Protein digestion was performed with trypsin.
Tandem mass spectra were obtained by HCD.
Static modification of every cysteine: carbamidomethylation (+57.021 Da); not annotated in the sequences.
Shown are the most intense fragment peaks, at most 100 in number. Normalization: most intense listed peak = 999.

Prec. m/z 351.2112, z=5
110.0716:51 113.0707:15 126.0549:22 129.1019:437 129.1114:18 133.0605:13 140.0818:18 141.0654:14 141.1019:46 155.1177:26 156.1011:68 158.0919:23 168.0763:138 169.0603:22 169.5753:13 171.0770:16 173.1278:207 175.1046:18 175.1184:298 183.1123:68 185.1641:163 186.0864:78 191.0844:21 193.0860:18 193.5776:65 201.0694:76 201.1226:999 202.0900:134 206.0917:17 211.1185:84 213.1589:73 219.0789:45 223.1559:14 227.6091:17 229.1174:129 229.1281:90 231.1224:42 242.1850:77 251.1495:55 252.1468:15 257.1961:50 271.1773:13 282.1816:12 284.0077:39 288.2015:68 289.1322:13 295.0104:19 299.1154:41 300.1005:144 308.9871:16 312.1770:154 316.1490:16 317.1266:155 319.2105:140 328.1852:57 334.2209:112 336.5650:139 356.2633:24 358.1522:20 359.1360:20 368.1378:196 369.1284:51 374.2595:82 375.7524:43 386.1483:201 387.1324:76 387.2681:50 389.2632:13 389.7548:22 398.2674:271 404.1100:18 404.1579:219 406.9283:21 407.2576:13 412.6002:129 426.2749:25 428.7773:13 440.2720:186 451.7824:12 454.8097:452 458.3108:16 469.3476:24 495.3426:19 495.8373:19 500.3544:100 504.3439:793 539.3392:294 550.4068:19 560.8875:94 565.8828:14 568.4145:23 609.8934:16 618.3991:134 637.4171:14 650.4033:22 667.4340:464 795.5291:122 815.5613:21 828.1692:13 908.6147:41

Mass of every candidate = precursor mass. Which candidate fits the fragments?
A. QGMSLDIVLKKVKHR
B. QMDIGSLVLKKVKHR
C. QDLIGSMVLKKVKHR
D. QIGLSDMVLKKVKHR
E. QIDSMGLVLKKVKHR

A, sequence QGMSLDIVLKKVKHR. Looking at matched b and y ions, we get 19 for A, 14 for B, 12 for C, 12 for D and 14 for E.

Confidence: almost certain, 99%
Ion assignments: 110.0716: imm(H); 129.1114: imm(R); 158.0919: a2; 168.0763: b2-H2O; 169.0603: b2-NH3; 173.1278: int(SL-CO); 175.1184: y1; 183.1123: int(SL-H2O); 185.1641: int(IV-CO); 186.0864: b2; 191.0844: int(MS-CO); 201.0694: int(MS-H2O); 201.1226: int(SL); 213.1589: int(IV); 219.0789: int(MS); 229.1174: int(LD); 242.1850: int(LK); 257.1961: int(KK); 289.1322: a3; 299.1154: b3-H2O; 300.1005: b3-NH3; 312.1770: y2; 316.1490: int(SLD); 317.1266: b3; 328.1852: int(DIV); 334.2209: y5^2; 336.5650: y8^3; 356.2633: int(KKV); 374.2595: y9^3; 386.1483: b4-H2O; 387.1324: b4-NH3; 389.7548: y6-NH3^2; 398.2674: y6^2; 404.1579: b4; 412.6002: y10^3; 440.2720: y3; 454.8097: y7^2; 469.3476: int(VLKK); 504.3439: y8^2; 539.3392: y4; 560.8875: y9^2; 618.3991: y10^2; 650.4033: y5-NH3; 667.4340: y5; 795.5291: y6; 908.6147: y7